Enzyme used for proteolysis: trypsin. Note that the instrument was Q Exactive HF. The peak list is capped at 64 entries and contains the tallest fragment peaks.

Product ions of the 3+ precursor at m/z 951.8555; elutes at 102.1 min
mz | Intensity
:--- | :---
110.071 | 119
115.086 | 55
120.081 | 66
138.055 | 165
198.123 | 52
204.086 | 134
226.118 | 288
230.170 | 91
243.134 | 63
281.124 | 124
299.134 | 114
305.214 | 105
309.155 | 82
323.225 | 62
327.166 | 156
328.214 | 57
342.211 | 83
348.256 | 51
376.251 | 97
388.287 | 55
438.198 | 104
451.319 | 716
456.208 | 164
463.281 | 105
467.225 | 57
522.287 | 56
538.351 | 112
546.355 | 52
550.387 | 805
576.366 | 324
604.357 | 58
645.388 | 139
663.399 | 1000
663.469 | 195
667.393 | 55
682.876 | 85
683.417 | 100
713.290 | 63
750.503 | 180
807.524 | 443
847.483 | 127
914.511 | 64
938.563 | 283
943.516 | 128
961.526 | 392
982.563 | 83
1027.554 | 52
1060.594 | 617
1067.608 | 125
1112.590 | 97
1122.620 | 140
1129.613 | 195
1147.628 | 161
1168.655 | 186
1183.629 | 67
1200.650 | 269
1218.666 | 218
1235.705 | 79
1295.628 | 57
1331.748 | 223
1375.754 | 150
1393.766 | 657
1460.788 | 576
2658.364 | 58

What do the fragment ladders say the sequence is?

Precursor: m/z 951.8555; charge: 3+; neutral mass: 2852.545 Da.

y series from the C-terminal end, starting value H2O + H+ (19.018):
y1 451.319: +432.301 = K(+304.21)
y2 550.387: +99.068 = V
y3 663.469: +113.082 = L/I
y4 750.503: +87.034 = S
y5 807.524: +57.021 = G
y6 938.563: +131.039 = M
y7 1067.608: +129.045 = E
y8 1168.655: +101.047 = T
y10 1393.766: +225.111 = a gap that could be P + Q
From the end of the y ladder to the whole peptide (MH+): 1459.79 = a stretch that the mass alone does not identify

b ladder (N-terminus first), start = proton (1.007):
b1 376.251: +375.244 = A with the terminal +304.21
b2 463.281: +87.030 = S
b3 576.366: +113.085 = L/I
b4 663.399: +87.033 = S
b6 847.483: +184.084 = a gap that could be P + S
b7 961.526: +114.043 = N
b8 1060.594: +99.068 = V
b9 1147.628: +87.034 = S
b10 1218.666: +71.038 = A
b11 1331.748: +113.082 = L/I
b12 1460.788: +129.040 = E

These singly charged ions give only part of the sequence: [+304.2071]-ASLS(184.084 Da)NVSALE(225.111 Da)TEMGSLVK[+304.2071]. Any L could be I.

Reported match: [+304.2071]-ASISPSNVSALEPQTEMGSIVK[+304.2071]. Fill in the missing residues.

Gap 184.084 -> PS (184.085)
Gap 225.111 -> PQ (225.111)
Total: 2852.545 Da calculated, 2852.545 Da from the precursor.

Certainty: very strong
Identified fragments: 663.399 -> b4; 550.387 -> y2; 451.319 -> y1; 1393.766 -> y10; 1060.594 -> b8; 1460.788 -> b12; 807.524 -> y5; 961.526 -> b7; 576.366 -> b3; 226.118 -> int PQ; 938.563 -> y6; 1200.650 -> b10-H2O; 1331.748 -> b11; 1218.666 -> b10; 1129.613 -> b9-H2O; 663.469 -> y3; 1168.655 -> y8; 750.503 -> y4; 456.208 -> int EPQT; 1147.628 -> b9; 327.166 -> int PQT; 1375.754 -> y10-H2O; 645.388 -> b4-H2O; 943.516 -> b7-H2O; 847.483 -> b6; 1067.608 -> y7; 281.124 -> int PSN-H2O; 299.134 -> int PSN; 305.214 -> cleaved tag; 463.281 -> b2; 376.251 -> b1; 309.155 -> int PQT-H2O; 243.134 -> int LE; 198.123 -> int PQ-CO; 348.256 -> a1